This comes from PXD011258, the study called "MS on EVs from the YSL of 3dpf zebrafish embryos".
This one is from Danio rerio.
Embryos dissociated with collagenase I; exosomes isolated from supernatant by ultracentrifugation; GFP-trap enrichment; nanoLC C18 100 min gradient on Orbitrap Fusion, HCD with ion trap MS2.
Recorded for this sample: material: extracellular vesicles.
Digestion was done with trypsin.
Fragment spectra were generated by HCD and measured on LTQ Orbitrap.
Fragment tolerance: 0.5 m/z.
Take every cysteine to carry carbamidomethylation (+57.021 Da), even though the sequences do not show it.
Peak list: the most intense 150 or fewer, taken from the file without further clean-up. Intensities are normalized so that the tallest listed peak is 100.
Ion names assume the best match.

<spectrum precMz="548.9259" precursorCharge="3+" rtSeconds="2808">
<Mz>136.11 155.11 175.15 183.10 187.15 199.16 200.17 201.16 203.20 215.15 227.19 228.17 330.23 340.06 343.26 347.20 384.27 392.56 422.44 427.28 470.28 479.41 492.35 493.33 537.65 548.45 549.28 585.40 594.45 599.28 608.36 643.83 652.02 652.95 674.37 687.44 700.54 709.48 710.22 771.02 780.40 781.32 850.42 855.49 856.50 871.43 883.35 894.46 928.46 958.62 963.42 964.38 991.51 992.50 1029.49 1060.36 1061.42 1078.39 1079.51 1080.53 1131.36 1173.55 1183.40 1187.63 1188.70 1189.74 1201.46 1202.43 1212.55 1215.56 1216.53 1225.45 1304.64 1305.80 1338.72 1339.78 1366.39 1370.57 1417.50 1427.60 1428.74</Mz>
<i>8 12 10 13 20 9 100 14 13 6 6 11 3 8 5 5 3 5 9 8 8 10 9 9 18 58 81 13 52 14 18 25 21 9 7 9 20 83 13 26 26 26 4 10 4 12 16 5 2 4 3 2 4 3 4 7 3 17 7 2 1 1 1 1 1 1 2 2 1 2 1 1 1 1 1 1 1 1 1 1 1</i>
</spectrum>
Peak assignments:
200.17	a2
709.48	y13^2
594.45	y11^2
652.02	y12^2
700.54	y13-18^2
599.28	b6-17
585.40	y11-18^2
203.20	y2
228.17	b2
687.44	y6 or b7
422.44	y7^2
427.28	y4
340.06	y3
136.11	immonium Y
343.26	b3
392.56	b8-18^2
1029.49	y9
1201.46	b11-17
1202.43	b11-17 iso1
1187.63	y11
Call: NIDDGTADRPYSHAL, 0.99
Explained intensity: 41%; Bond coverage: 8 of 14; Protein: Large ribosomal subunit protein eL27 (rpl27, Q7ZV82); Protein positions: 28-42; Cleavage: one end was not made by the enzyme